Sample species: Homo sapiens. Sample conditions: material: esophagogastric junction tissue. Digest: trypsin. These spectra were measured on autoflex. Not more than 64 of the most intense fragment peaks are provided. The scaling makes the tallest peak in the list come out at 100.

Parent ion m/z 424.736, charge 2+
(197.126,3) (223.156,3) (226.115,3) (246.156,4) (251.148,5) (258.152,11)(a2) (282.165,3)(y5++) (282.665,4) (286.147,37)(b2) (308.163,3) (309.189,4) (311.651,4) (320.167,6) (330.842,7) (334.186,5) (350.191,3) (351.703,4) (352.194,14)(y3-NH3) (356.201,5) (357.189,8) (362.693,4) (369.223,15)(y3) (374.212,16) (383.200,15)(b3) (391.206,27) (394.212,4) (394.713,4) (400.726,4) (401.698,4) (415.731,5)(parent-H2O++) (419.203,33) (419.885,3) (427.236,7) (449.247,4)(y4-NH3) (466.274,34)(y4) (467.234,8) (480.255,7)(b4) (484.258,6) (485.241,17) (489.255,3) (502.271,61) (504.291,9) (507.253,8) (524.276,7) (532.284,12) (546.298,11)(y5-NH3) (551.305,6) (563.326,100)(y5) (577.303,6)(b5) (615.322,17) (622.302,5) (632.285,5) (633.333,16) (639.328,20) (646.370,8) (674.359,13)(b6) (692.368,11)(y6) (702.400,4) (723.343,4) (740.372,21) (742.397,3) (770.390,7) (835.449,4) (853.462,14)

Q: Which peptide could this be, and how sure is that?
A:
- REPPPPR (0.99)

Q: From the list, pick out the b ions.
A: b2, b3, b4, b5 and b6.

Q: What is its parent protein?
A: RE1-silencing transcription factor (REST, Q13127), residues 795 to 801.

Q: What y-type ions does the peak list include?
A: y3, y4, y5 and y6.